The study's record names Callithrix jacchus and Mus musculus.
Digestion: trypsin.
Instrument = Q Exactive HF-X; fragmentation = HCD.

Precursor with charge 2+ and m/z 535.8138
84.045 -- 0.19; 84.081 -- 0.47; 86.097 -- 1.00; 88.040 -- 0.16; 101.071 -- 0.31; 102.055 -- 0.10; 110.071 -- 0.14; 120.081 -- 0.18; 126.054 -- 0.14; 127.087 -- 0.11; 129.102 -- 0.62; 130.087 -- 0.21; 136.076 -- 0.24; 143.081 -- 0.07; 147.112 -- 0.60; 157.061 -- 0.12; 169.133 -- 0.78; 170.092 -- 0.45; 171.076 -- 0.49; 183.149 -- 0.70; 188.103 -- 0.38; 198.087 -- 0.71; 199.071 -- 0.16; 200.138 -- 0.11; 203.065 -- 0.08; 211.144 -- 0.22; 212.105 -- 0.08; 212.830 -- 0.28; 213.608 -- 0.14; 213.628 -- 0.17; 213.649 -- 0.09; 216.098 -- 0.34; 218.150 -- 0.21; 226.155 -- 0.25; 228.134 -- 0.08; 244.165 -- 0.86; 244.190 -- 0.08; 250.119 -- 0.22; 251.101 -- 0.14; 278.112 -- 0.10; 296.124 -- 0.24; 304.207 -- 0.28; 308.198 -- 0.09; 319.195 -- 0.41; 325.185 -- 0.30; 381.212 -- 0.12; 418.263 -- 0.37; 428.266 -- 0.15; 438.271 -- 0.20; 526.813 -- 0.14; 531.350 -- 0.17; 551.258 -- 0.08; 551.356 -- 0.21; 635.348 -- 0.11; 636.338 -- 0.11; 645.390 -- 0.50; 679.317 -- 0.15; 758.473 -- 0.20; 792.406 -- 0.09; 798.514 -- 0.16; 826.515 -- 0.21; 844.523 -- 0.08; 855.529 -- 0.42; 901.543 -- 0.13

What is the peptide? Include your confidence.
QSPINIVTAK - 0.99

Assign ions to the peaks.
[(84.045, "immonium Q-NH3"), (84.081, "immonium K-NH3"), (86.097, "immonium L/I"), (101.071, "a1"), (129.102, "y1-H2O"), (130.087, "y1-NH3"), (147.112, "y1"), (183.149, "int PI-CO"), (188.103, "a2"), (198.087, "b2-H2O"), (199.071, "b2-NH3"), (200.138, "y2-H2O"), (211.144, "int PI"), (216.098, "b2"), (218.150, "y2"), (228.134, "int IN"), (296.124, "b3-NH3"), (319.195, "y3"), (325.185, "int PIN"), (418.263, "y4"), (428.266, "y8++"), (438.271, "int PINI"), (526.813, "prec-H2O++"), (531.350, "y5"), (635.348, "b6-H2O"), (636.338, "b6-NH3"), (645.390, "y6"), (758.473, "y7"), (855.529, "y8")]

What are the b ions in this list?
b2.

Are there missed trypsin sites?
None were missed.

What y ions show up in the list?
y1, y2, y3, y4, y5, y6, y7 and y8.